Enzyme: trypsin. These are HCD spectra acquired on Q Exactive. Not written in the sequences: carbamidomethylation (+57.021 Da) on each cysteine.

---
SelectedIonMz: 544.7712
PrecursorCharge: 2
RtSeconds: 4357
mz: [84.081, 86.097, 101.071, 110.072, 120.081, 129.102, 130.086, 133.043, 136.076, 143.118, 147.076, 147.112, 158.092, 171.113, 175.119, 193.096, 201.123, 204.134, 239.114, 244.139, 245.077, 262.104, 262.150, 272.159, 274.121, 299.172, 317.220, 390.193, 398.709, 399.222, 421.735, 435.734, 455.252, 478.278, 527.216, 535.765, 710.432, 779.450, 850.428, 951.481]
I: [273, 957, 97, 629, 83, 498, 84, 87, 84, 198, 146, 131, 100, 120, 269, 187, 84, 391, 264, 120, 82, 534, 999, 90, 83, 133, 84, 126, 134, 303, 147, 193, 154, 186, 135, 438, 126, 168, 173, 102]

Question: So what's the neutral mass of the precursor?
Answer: Take the m/z, subtract 1.00728, multiply what remains by 2, and you get 1087.528 Da.

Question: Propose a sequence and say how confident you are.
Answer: HTFVVDADGK 99%

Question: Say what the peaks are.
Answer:
84.081  imm(K-NH3)
110.072  imm(H)
120.081  imm(F)
129.102  y(1)-H2O
130.086  y(1)-NH3
147.112  y(1)
204.134  y(2)
239.114  b(2)
390.193  y(4)
535.765  parent-H2O^2+
850.428  y(8)
951.481  y(9)